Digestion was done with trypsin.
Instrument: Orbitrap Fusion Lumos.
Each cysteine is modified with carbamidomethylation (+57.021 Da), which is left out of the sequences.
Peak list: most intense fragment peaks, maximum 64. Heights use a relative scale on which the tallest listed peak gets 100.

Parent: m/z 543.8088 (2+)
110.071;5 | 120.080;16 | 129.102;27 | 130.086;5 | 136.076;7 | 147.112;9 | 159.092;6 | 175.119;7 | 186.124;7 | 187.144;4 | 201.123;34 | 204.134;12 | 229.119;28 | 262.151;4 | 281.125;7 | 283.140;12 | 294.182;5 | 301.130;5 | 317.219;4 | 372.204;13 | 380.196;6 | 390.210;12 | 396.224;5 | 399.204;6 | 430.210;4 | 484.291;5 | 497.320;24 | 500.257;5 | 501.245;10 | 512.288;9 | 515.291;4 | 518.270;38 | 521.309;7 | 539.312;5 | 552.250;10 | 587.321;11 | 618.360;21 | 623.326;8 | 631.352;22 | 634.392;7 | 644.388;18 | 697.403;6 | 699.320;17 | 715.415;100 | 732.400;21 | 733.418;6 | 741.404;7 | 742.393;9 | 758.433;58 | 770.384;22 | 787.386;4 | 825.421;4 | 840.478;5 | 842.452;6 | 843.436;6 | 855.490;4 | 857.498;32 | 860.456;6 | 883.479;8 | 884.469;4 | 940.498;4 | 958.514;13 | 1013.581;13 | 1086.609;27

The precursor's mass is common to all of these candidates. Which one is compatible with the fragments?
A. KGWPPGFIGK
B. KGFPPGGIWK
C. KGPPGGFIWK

Answer A: KGWPPGFIGK. Matching the b and y ions to the spectrum gives 12 for A, 4 for B and 4 for C.

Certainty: 0.99
Ion assignments: y1 (147.112); y2 (204.134); y3 (317.219); y5 (521.309); y6 (618.360); y7 (715.415); y9 (958.514); b2 (186.124); b3 (372.204); b6 (623.326); b8 (883.479); b9 (940.498); y1-H2O (129.102); y1-NH3 (130.086); y8-NH3 (884.469); a8 (855.490); prec (1086.609); int(PPGF) (399.204); int(PPGFI) (512.288); imm. F (120.080); imm. W (159.092)
Likely also present: KYEMFAQTLQQSR, 3+, precursor 543.94. Ions: y1 (175.119); y2 (262.151); y3 (390.210); y4 (518.270); b4 (552.250); y5 (631.352); b5 (699.320); y6 (732.400); y7 (860.456)